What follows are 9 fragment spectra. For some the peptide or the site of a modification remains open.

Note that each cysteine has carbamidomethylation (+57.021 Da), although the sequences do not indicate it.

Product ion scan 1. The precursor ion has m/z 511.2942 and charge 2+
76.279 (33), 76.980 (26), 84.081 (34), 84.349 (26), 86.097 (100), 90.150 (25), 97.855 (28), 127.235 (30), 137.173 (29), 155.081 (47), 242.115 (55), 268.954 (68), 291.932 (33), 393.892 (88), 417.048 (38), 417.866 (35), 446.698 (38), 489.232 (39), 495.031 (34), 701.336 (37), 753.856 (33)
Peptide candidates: unknown

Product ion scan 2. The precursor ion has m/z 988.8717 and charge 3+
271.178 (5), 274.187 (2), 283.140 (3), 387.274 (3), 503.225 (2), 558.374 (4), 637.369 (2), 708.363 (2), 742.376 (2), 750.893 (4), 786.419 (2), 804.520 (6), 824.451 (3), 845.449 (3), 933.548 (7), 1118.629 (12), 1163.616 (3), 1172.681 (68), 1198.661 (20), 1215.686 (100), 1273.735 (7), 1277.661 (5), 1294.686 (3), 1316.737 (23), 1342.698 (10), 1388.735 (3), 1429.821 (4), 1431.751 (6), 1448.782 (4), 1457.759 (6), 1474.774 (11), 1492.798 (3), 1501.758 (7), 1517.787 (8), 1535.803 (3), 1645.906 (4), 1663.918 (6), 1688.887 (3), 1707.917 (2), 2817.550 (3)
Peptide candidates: unidentified

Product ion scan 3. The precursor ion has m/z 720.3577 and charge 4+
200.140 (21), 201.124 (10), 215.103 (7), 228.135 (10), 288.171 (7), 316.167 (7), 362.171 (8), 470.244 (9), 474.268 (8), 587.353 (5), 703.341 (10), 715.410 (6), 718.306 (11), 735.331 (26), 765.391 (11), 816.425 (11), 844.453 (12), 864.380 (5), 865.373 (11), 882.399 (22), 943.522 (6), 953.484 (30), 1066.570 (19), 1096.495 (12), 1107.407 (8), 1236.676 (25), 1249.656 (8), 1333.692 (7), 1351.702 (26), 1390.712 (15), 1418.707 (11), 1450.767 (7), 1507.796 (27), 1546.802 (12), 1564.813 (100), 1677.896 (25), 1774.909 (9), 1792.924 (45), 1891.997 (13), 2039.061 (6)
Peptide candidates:
  AGIDISKAPEM[Oxidation]MEVDQLVDAALAGFDR | very weak
  FADFNAGWYASRNAAFQSAVSRASGVK | very weak
  AGIDISKAPEMM[Oxidation]EVDQLVDAALAGFDR | very weak
Explained peaks (top candidate):
200.140 21 unassigned
201.124 10 unassigned
215.103 7 unassigned
228.135 10 unassigned
288.171 7 unassigned
316.167 7 unassigned
362.171 8 unassigned
470.244 9 unassigned
474.268 8 unassigned
587.353 5 unassigned
703.341 10 unassigned
715.410 6 unassigned
718.306 11 unassigned
735.331 26 unassigned
765.391 11 unassigned
816.425 11 unassigned
844.453 12 unassigned
864.380 5 unassigned
865.373 11 unassigned
882.399 22 unassigned
943.522 6 unassigned
953.484 30 unassigned
1066.570 19 unassigned
1096.495 12 unassigned
1107.407 8 unassigned
1236.676 25 unassigned
1249.656 8 unassigned
1333.692 7 unassigned
1351.702 26 unassigned
1390.712 15 y13
1418.707 11 unassigned
1450.767 7 unassigned
1507.796 27 unassigned
1546.802 12 unassigned
1564.813 100 unassigned
1677.896 25 unassigned
1774.909 9 unassigned
1792.924 45 unassigned
1891.997 13 unassigned
2039.061 6 unassigned

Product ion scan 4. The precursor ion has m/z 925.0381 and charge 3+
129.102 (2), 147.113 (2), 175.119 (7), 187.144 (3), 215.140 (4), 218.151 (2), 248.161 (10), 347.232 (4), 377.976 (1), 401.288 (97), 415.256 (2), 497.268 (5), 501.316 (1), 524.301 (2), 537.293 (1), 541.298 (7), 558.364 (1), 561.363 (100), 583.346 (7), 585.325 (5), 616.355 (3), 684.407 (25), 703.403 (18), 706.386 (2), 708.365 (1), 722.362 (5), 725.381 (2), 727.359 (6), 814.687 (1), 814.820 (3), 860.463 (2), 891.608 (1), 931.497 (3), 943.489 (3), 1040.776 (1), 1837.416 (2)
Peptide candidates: no peptide assigned

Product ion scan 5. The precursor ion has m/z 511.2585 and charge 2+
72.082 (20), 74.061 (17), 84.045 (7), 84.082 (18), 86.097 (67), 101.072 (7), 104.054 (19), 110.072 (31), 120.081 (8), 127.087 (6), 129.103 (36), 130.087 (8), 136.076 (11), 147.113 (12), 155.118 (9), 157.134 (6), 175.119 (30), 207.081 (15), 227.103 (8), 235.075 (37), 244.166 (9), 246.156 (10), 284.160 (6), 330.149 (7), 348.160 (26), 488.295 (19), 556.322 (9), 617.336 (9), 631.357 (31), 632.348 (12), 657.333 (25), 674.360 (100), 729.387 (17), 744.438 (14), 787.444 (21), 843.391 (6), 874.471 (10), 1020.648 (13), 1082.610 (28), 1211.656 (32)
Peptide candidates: no peptide assigned

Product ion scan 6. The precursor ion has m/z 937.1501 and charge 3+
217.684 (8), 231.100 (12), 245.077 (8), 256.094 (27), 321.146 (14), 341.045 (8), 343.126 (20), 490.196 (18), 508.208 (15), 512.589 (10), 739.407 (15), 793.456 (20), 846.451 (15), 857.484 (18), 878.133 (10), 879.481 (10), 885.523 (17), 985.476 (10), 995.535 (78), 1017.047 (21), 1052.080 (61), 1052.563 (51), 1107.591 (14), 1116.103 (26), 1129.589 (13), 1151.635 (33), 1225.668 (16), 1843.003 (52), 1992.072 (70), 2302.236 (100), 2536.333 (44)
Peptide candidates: no reliable match

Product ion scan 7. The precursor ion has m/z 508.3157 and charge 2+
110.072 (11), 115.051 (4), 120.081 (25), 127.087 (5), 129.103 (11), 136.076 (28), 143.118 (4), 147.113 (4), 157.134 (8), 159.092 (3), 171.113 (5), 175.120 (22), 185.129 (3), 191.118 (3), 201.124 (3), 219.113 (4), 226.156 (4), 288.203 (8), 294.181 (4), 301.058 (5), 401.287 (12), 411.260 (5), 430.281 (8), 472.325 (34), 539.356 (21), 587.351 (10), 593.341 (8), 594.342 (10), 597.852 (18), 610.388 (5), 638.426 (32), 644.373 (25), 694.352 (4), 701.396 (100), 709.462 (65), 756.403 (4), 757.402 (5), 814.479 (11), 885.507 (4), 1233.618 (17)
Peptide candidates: unidentified

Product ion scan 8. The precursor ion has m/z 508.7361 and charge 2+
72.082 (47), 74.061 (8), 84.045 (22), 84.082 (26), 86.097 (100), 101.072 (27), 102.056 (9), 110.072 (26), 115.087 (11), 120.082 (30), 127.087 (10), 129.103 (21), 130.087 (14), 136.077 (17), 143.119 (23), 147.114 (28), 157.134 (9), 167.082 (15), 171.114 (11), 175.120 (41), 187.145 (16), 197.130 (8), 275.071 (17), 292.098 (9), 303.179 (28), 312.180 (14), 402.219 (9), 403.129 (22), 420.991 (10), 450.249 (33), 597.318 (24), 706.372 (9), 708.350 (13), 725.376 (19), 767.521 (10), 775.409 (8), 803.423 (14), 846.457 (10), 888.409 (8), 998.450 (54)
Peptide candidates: none found

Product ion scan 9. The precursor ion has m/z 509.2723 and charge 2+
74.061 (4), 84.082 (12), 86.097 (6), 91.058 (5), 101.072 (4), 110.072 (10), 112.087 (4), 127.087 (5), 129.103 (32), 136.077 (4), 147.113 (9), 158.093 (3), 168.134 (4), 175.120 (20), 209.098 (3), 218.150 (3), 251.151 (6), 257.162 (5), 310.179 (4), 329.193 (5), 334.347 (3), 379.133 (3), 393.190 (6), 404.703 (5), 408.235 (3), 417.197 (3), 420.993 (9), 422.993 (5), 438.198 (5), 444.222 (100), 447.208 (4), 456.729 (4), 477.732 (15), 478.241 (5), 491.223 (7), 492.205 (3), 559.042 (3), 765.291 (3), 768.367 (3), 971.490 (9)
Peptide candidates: none found

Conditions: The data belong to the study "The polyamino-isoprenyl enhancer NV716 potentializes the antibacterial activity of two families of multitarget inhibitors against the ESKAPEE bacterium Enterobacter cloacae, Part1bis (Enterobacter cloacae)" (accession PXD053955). The biological source of the sample is Enterobacter cloacae. The proteins had been digested by trypsin. Spectrometer: Q Exactive Plus. Fragment peaks have been charge-reduced to 1+ wherever their charge could be determined.